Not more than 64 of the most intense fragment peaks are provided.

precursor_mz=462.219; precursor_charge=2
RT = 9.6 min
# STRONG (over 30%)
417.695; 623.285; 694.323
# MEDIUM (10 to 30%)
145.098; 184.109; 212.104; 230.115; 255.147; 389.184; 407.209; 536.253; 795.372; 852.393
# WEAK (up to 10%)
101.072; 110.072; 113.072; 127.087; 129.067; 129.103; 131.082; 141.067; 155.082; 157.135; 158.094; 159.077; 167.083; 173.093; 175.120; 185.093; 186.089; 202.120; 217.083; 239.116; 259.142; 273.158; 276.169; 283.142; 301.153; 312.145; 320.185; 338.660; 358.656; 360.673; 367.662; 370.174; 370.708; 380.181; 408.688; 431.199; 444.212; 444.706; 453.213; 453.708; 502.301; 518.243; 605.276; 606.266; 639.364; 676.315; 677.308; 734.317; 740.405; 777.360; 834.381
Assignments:
  175.120 y1 +R
  276.169 y2 +T
  407.209 y3 +M
  536.253 y4 +E
  623.285 y5 +S
  312.145 y5 2+
  694.323 y6 +A
  795.372 y7 +T
  852.393 y8 +G
  129.067 b2 +AG
  230.115 b3 +T
  301.153 b4 +A
  158.094 y1-NH3
  259.142 y2-NH3
  518.243 y4-H2O
  605.276 y5-H2O
  676.315 y6-H2O
  338.660 y6-H2O 2+
  777.360 y7-H2O
  389.184 y7-H2O 2+
  834.381 y8-H2O
  417.695 y8-H2O 2+
  212.104 b3-H2O
  283.142 b4-H2O
  370.174 b5-H2O
  101.072 a2
  202.120 a3
  273.158 a4
  453.213 p-H2O 2+
  453.708 p-NH3 2+
  131.082 int GT-CO
  141.067 int GT-H2O
  145.098 int TA-CO
  155.082 int TA-H2O
  159.077 int GT
  173.093 int TA
  217.083 int SE
Matches:
#1 AGTASEMTR (prob. 0.99)
Modifications: none
Molecular formula: C35H62N12O15S
Theoretical neutral mass: 922.4178 Da
Explained intensity: 80%
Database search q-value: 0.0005
Protein: Iron-containing alcohol dehydrogenase (GFC01_00315, A0A6N7IMC2)
Position in protein: 144-152
Precursor neutral mass: 922.423 Da
Order taken from the database: none

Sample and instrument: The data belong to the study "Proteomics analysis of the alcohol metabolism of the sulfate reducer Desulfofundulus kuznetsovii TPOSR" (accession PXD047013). Sample: Desulfofundulus sp. TPOSR. Sample conditions: strain: TPOSR (DSM 110707); genome: GCF_011393055.1; material: cells; treatment: methanol (20 mM) as electron donor; time: mid-exponential phase. The digestion used trypsin. Acquisition: HCD on Orbitrap Exploris 480.